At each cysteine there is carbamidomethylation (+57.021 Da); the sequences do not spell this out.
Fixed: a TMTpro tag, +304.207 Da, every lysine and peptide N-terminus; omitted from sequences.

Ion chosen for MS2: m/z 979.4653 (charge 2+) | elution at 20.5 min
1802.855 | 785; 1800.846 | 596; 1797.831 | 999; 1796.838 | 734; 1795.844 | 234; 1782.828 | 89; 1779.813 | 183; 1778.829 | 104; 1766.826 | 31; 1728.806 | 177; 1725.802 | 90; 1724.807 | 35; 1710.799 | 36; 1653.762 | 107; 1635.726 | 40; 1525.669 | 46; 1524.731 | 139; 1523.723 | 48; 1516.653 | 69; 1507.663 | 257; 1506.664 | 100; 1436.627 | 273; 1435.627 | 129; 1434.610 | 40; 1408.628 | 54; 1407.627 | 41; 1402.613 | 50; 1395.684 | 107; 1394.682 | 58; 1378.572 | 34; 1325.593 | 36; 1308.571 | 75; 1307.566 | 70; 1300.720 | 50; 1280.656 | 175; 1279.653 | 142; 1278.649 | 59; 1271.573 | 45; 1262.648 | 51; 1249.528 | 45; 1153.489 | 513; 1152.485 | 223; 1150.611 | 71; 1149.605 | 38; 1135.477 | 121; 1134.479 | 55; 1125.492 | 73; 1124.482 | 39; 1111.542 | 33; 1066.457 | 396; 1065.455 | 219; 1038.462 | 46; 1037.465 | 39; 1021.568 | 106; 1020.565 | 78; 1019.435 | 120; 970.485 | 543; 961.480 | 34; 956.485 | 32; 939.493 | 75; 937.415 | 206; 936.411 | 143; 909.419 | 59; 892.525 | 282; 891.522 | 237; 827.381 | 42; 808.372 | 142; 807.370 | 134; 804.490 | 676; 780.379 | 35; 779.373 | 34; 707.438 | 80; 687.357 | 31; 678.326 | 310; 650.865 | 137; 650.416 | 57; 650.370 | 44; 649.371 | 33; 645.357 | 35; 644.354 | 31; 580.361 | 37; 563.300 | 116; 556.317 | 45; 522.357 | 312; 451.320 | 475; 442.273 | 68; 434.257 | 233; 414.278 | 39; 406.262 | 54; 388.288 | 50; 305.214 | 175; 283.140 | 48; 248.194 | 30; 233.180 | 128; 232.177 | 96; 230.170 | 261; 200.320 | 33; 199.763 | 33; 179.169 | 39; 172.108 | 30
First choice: HNMCGDTEEEK
Probability: 90%
PTMs: only the fixed ones | Elemental formula: C67[13C]14H130N18[15N]4O29S2 | Calculated mass: 1956.9167 Da | Mass error: -0.3 ppm | Protein match: Glutathione S-transferase Mu 5 (Gstm5, P48774) | Protein positions: 87-97 | Taxon: Mus musculus | Order not fixed by the main ion series: G5-D6, T7-E8
Peak labels:
451.320,y(1)
305.214,intact tag
1019.435,b(6)
939.493,y(5)
1516.653,y(10)
442.273,b(1)
1402.613,y(9)
1249.528,b(8)
556.317,b(2)
1271.573,y(8)
414.278,a(1)
580.361,y(2)
1378.572,b(9)
1111.542,y(7)
687.357,b(3)

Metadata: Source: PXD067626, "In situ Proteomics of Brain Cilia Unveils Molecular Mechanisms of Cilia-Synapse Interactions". Origin (species): Mus musculus. Digestion: trypsin. These are HCD spectra.